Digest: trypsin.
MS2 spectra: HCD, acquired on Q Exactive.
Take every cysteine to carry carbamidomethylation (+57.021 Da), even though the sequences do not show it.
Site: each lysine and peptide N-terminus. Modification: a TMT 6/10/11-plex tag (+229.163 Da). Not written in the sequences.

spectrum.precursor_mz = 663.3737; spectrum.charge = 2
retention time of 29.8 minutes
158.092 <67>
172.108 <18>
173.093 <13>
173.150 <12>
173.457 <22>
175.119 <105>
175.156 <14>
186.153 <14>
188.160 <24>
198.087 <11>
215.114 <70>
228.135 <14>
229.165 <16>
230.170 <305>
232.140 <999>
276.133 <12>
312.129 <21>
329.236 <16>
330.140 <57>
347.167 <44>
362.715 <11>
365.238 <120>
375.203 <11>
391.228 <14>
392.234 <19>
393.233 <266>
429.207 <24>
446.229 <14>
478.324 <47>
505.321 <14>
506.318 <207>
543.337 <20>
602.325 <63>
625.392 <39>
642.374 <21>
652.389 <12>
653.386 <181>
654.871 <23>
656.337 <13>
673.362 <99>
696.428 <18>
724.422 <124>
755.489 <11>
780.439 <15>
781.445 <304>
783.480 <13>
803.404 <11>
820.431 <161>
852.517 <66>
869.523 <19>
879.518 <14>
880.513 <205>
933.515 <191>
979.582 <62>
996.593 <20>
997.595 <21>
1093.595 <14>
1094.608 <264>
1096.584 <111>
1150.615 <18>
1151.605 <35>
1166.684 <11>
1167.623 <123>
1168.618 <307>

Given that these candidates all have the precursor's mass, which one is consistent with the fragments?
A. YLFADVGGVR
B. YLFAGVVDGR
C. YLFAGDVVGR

Best fit: B
Matches among the b and y ions: 9 for A, 15 for B and 12 for C.

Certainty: 0.99
Peaks accounted for:
175.119,y(1)+
232.140,y(2)+
347.167,y(3)+
602.325,y(6)+
673.362,y(7)+
820.431,y(8)+
933.515,y(9)+
393.233,b(1)+
506.318,b(2)+
653.386,b(3)+
724.422,b(4)+
781.445,b(5)+
880.513,b(6)+
979.582,b(7)+
1094.608,b(8)+
158.092,y(1)-NH3+
215.114,y(2)-NH3+
330.140,y(3)-NH3+
429.207,y(4)-NH3+
656.337,y(7)-NH3+
803.404,y(8)-NH3+
365.238,a(1)+
478.324,a(2)+
625.392,a(3)+
696.428,a(4)+
852.517,a(6)+
228.135,AGV internal
276.133,FAG internal
375.203,FAGV internal
230.170,cleaved tag